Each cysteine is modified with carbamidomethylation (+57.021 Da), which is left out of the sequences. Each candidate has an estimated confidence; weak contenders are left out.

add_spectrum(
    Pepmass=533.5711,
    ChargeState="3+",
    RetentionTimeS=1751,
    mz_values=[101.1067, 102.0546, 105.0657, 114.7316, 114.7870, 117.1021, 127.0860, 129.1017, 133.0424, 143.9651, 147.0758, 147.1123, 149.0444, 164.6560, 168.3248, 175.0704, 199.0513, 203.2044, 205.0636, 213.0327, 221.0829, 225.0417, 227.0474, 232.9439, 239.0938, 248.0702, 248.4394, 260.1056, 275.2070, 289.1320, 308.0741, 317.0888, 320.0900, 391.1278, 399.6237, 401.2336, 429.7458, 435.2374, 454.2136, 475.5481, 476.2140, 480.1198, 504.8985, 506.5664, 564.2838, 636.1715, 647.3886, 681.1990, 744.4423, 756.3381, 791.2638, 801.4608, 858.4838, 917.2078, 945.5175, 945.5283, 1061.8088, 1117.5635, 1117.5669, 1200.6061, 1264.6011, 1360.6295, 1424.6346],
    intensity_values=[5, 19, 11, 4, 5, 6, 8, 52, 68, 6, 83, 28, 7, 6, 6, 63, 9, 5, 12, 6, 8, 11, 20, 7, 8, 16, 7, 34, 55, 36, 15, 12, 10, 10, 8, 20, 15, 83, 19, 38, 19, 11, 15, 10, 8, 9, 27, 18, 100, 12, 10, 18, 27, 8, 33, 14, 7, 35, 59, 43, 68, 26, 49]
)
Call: SSCM[+15.9949]GDSGGPLVCKK (confidence 99%)
Cleavages seen: 12 of 14 | Observed mass: 1597.691 Da | Order taken from the database: G5-D6, L11-V12
Peak annotations: y6 (744.4423) | a2 (147.0758) | y3 (435.2374) | y12 (1264.6011) | immonium C(cam) (133.0424) | b2 (175.0704) | y11 (1117.5669) | y2 (275.2070) | y1-H2O (129.1017) | y13 (1424.6346) | y12-CH4SO (1200.6061) | y13^3 (475.5481) | int(CK) (289.1320) | int(VC) (260.1056) | y9 (945.5175) | y1 (147.1123) | y5 (647.3886) | y8 (858.4838) | y13-CH4SO (1360.6295) | y7^2 (401.2336) | y7 (801.4608) | int(SC) (248.0702) | int(CM[+15.9949]) (308.0741) | y8^2 (429.7458) | b3-H2O (317.0888) | int(M[+15.9949]G) (205.0636) | y14^2 (756.3381) | int(CM[+15.9949]GD) (480.1198) | b9-CH4SO (791.2638) | int(M[+15.9949]GD) (320.0900) | b6-H2O (636.1715) | immonium K (101.1067)

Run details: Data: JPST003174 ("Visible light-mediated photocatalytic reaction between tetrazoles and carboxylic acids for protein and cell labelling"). The sample: material: chymotrypsinogen protein. Digestion enzyme: trypsin. MS2 fragmentation method: HCD.